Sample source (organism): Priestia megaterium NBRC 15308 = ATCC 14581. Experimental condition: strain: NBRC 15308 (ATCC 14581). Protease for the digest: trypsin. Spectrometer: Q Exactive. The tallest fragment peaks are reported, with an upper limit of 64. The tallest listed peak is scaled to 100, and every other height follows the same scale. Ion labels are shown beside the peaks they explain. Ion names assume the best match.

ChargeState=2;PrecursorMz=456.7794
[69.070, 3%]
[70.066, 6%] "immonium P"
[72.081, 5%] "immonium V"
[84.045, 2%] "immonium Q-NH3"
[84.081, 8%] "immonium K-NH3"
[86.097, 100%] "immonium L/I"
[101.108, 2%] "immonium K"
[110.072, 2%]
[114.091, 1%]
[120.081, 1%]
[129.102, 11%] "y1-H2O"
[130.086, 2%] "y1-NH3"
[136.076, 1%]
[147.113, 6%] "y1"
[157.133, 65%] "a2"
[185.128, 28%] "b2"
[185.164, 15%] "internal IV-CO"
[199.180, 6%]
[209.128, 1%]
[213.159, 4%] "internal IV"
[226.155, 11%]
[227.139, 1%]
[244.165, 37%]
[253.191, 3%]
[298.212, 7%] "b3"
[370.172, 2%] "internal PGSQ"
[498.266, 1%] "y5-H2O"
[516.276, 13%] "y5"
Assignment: AIIVPGSQK [98%]
PTMs: none
Monoisotopic mass: 911.5440 Da
Precursor error: +0.3 ppm
Matched intensity: 80%
Bonds covered: 4 of 8
Source protein: 3-isopropylmalate dehydratase large subunit (leuC, A0A0B6AVJ1)
Position in protein: 373-381
Taxon: Priestia megaterium
Neutral mass: 911.544 Da
Order taken from the database: A1-I2, P5-Q8